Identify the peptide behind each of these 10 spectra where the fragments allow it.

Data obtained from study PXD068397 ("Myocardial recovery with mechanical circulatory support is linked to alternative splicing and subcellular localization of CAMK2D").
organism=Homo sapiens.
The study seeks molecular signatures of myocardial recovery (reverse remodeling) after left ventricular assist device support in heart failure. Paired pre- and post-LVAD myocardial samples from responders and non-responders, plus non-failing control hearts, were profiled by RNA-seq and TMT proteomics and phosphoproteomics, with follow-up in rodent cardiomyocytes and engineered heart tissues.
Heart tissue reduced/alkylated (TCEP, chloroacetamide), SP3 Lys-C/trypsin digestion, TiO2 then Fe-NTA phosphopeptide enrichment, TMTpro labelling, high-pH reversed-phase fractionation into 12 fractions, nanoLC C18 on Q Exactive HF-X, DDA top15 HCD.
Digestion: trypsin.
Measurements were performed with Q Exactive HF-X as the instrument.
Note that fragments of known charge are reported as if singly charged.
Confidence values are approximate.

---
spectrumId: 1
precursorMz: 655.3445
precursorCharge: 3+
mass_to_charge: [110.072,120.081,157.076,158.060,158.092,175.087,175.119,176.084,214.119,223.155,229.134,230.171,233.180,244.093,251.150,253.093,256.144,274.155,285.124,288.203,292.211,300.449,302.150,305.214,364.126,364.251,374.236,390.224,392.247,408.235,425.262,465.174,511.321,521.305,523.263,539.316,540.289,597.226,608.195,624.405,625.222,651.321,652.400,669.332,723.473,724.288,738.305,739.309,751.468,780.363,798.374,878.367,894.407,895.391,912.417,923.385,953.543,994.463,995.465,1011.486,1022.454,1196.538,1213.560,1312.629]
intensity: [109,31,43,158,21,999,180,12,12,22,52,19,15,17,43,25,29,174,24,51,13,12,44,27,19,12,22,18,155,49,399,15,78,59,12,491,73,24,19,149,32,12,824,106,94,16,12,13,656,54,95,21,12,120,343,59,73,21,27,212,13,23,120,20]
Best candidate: unknown
Observed mass: 1963.012 Da

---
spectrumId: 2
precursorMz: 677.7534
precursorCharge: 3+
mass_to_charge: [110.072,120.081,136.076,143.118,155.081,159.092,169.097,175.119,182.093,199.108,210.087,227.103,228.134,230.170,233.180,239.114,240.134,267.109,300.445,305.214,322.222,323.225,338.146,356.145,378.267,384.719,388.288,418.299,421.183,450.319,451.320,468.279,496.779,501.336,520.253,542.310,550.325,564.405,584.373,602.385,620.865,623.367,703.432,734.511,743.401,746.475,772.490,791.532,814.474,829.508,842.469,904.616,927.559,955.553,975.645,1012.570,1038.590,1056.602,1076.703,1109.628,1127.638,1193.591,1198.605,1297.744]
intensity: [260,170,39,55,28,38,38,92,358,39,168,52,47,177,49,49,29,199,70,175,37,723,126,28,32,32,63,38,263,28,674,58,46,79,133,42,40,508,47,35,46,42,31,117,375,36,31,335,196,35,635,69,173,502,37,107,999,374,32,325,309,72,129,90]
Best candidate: [TMTpro]-NM[Oxidation]EK[TMTpro]IQVIK[TMTpro]
Estimated confidence: uncertain
Observed mass: 2030.238 Da
Marked peaks: 305.21: intact tag, 451.32: y1, 564.41: y2, 620.87: b5^2, 791.53: y4, 904.62: y5, 1109.63: b4-H2O, 1127.64: b4

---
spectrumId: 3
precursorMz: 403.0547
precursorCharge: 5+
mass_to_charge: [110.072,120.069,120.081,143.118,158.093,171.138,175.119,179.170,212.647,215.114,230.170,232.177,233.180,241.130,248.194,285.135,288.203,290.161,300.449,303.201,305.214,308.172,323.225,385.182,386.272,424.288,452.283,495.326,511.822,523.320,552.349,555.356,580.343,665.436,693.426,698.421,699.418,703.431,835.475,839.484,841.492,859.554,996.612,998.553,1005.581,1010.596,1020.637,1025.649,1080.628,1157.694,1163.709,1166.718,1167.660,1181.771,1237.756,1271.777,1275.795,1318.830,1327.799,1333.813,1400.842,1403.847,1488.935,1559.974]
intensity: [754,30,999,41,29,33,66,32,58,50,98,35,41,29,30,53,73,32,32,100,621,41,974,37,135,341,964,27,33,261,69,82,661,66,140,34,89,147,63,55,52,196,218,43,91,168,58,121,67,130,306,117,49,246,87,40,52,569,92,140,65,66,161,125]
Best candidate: no confident match
Observed mass: 2010.237 Da

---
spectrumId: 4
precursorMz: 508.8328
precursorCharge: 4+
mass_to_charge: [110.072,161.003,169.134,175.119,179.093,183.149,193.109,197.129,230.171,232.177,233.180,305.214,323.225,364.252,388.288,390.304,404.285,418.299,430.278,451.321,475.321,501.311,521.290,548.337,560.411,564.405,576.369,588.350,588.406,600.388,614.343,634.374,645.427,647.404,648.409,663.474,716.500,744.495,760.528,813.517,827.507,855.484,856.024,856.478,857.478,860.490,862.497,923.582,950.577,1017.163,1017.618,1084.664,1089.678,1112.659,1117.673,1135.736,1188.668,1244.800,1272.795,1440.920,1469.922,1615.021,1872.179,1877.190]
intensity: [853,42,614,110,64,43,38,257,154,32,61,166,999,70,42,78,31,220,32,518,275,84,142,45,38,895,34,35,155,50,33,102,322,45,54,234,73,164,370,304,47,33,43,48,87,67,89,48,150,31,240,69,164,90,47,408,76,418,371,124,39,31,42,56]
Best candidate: unidentified
Observed mass: 2031.302 Da

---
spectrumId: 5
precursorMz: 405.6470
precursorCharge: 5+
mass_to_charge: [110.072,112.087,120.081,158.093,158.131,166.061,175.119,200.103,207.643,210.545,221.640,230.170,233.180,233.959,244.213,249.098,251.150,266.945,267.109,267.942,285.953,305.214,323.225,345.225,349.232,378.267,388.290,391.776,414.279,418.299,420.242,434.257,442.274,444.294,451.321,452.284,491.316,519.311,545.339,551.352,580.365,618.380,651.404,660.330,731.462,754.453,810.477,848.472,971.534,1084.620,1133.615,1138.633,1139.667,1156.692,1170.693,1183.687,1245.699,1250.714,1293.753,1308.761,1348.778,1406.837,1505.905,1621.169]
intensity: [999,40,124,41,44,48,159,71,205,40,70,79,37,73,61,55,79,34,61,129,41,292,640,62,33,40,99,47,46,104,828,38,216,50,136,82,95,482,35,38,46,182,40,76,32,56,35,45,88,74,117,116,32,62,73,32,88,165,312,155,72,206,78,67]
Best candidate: no confident match
Observed mass: 2023.199 Da

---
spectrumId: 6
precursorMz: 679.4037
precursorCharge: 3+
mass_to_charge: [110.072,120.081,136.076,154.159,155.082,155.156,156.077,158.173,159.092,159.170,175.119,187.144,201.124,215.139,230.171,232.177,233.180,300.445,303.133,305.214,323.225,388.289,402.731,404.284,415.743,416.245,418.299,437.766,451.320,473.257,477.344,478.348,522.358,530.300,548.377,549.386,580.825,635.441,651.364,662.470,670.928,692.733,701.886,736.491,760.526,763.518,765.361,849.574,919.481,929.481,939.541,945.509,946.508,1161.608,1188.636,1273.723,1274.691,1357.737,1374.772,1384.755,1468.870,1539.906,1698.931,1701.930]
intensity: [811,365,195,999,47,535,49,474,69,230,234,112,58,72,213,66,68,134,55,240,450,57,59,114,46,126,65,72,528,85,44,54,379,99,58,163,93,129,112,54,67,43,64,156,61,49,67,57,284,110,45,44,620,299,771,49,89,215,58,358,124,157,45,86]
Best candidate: no peptide assigned
Observed mass: 2035.189 Da

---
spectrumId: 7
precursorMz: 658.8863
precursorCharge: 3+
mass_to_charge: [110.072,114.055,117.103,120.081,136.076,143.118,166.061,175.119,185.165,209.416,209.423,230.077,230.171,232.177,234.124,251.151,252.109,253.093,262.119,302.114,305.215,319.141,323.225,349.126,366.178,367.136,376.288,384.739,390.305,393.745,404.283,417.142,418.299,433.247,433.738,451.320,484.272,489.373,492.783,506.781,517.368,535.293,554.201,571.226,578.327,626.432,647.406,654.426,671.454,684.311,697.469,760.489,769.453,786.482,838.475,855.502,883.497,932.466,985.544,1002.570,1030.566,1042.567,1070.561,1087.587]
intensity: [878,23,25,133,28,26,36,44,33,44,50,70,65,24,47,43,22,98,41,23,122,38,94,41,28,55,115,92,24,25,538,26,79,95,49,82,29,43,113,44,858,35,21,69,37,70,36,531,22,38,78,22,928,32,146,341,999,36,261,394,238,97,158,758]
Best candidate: unassigned
Observed mass: 1973.637 Da

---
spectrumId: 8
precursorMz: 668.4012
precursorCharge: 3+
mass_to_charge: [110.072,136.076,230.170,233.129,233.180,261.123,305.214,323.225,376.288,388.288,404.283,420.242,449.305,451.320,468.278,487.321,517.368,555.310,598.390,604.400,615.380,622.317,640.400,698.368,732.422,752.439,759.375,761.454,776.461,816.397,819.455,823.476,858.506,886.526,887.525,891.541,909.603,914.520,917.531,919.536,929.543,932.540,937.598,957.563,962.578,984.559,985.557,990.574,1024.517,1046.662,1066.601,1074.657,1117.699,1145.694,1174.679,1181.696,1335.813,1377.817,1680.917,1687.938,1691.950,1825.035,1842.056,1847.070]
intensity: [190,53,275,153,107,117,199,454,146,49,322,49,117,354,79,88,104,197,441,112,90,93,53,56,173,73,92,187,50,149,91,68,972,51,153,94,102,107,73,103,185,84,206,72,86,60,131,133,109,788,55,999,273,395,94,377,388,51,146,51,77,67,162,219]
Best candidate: no confident match
Observed mass: 2002.182 Da

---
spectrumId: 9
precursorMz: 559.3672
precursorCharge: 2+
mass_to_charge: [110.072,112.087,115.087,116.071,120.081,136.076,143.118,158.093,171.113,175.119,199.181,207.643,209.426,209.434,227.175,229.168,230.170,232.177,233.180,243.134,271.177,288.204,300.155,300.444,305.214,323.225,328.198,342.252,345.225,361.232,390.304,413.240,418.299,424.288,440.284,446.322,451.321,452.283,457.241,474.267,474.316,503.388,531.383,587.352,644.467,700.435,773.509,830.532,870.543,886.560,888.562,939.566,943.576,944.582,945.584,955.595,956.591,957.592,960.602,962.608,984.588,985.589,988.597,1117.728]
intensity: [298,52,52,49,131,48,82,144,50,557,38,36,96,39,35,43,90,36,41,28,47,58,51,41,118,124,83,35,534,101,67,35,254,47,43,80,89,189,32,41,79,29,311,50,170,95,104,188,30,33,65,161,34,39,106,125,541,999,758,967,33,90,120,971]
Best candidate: [TMTpro]-LIIEGIR
Estimated confidence: favoured
Also possible: [TMTpro]-LLIEGLR (outside chance)
The sequence fits with Ile and with Leu.
Observed mass: 1116.720 Da
Marked peaks, assuming the first: 112.09: Imm-R-NH3, 158.09: y1-NH3, 175.12: y1, 271.18: y2-NH3, 288.20: y2, 300.16: internal IEG, 305.21: intact tag, 328.20: y3-NH3, 345.23: y3, 390.30: a1, 413.24: internal IIEG, 418.30: b1, 457.24: y4-NH3, 474.27: y4, 503.39: a2, 531.38: b2, 587.35: y5, 644.47: b3, 700.44: y6, 773.51: b4, 830.53: b5, 1117.73: p

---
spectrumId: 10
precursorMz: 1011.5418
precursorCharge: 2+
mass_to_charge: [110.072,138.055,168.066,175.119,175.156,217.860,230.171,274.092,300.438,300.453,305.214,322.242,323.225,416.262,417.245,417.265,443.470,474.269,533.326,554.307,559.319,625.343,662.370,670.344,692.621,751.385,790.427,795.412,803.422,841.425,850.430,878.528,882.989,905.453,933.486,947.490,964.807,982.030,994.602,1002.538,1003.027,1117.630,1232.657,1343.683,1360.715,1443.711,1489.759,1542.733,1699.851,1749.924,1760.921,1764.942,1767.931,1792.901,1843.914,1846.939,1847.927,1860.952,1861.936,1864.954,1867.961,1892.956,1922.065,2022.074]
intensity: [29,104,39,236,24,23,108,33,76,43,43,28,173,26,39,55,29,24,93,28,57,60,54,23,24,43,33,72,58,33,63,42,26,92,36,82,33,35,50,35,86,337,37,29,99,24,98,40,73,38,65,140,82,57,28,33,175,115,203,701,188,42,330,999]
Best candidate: no reliable match
Observed mass: 2021.069 Da